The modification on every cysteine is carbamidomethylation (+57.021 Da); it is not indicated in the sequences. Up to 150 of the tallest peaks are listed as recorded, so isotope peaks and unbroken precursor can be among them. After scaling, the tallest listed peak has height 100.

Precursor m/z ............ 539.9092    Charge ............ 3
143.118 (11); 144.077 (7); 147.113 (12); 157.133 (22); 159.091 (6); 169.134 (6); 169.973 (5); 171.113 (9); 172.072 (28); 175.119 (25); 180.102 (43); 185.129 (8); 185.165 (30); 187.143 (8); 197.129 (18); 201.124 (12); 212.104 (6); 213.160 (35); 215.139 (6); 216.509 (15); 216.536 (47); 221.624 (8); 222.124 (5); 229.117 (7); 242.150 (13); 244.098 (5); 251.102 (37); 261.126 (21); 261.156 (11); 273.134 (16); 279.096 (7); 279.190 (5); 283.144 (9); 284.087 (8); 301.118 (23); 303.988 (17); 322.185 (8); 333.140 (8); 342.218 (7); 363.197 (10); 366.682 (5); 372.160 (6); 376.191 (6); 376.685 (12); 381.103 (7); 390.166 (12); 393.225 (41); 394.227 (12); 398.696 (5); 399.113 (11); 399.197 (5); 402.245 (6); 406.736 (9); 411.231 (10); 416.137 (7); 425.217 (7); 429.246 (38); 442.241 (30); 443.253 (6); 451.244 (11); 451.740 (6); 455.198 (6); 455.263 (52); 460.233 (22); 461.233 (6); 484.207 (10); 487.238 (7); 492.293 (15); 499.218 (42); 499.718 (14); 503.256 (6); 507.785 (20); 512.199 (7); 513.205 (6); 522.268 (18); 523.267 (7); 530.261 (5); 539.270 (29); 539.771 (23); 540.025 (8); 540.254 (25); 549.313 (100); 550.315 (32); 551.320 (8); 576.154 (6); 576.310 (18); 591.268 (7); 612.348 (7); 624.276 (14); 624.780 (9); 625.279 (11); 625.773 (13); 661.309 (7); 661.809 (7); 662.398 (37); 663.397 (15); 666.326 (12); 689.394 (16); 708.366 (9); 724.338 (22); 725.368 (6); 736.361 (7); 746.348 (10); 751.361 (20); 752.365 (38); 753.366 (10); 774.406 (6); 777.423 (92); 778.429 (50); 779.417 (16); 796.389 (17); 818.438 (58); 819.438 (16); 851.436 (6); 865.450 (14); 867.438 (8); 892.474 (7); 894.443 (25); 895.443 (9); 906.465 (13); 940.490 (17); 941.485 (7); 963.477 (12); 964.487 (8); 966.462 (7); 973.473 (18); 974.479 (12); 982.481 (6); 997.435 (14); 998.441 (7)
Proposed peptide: DYQTLPDGHMPGMR
Confidence: high, 90%
Close rivals: -
PTMs: none
Source protein: Actin binding LIM protein 1 (ABLIM1, A0A3Q1MQ81)
Taxon: Bos taurus
Order not shown by the fragments: D1-Y2, Q3-L5, P6-H9, P11-M13
Explained peaks: 175.119 is y1 | 251.102 is a2 | 279.096 is b2 | 460.233 is y4 | 461.233 is y4+i | 499.218 is y9(2+) | 499.718 is y9(2+)+i | 591.268 is y5 | 661.309 is y12-H2O(2+) | 661.809 is y12-H2O(2+)+i | 997.435 is y9 | 998.441 is y9+i
Probably co-isolated: NGEDLGVAFR, charge 2, m/z 539.27; its peaks: 172.072 is b2 | 322.185 is y2 | 393.225 is y3 | 416.137 is b4 | 492.293 is y4 | 549.313 is y5 | 662.398 is y6 | 777.423 is y7 | 906.465 is y8

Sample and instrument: Species sampled: Bos taurus. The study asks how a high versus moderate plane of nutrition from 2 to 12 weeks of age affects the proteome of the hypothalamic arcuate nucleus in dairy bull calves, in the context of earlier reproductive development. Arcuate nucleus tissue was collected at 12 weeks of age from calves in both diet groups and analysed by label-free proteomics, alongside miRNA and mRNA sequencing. Conditions of this sample: material: hypothalamic arcuate nucleus. The digest was prepared with trypsin. Instrument and fragmentation method: Q Exactive HF, HCD.